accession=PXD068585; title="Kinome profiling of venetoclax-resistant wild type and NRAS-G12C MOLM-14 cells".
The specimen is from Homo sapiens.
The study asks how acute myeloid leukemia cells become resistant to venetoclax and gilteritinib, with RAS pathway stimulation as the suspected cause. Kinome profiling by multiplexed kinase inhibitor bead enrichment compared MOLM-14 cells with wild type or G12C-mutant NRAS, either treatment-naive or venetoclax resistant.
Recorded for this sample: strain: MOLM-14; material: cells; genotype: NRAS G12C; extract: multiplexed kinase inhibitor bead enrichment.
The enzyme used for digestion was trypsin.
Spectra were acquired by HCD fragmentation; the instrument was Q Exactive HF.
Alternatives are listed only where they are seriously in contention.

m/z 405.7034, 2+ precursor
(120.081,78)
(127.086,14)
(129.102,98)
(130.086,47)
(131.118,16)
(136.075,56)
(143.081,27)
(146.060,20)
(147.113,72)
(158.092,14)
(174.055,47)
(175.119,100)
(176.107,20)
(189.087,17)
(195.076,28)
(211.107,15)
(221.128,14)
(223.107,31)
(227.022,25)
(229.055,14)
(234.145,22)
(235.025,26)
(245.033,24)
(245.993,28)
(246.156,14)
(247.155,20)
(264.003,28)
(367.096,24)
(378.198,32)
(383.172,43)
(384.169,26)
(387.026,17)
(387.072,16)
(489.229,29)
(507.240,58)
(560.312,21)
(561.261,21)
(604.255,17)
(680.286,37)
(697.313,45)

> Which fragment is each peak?
* 147.11 = y1 +K
* 234.15 = y2 +S
* 378.20 = y4 +GS
* 507.24 = y5 +E
* 697.31 = y6 +W[Trp->Kynurenin]
* 129.10 = y1-H2O
* 130.09 = y1-NH3
* 489.23 = y5-H2O
* 680.29 = y6-NH3

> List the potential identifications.
IW[Trp->Kynurenin]EGSSK (0.90)

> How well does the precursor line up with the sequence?
The calculated m/z equals 405.7032; accordingly, the error equals +0.4 ppm.

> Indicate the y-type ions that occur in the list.
y1, y2, y4, y5 and y6.

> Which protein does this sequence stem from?
Protein kinase C delta type (PRKCD, Q05655), residues 337 to 343.